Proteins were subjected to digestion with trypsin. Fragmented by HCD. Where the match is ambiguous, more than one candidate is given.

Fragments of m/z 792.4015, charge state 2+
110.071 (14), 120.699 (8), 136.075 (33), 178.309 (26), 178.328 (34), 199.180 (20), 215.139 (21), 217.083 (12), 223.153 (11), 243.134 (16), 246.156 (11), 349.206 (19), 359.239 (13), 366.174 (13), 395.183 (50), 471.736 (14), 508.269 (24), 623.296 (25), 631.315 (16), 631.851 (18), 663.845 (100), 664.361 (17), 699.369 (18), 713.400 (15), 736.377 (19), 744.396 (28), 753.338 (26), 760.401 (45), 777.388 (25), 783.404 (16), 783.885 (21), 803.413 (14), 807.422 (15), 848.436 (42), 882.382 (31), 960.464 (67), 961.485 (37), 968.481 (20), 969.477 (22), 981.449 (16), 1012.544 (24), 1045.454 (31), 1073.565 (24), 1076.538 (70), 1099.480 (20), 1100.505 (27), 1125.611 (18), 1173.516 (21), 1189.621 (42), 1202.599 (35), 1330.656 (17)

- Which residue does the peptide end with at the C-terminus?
  R, that is, arginine.

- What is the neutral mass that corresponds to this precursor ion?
  Applying (m/z − 1.00728) × 2 yields 1582.788 Da.

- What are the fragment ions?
  H immonium	110.071
y2	246.156
y3	359.239
int(HLD)	366.174
b3	395.183
b4	508.269
b5	623.296
y12-CH4SO 2+	631.851
y12 2+	663.845
y13 2+	699.369
b6	736.377
prec-CH4SO 2+	760.401
y7	777.388
prec-H2O 2+	783.404
prec-NH3 2+	783.885
b7	807.422
y8	848.436
y10-CH4SO	1012.544
y10	1076.538
y11	1189.621

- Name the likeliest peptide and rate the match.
  - WAHLDIAGVM(ox)DLAR (prob. 99%)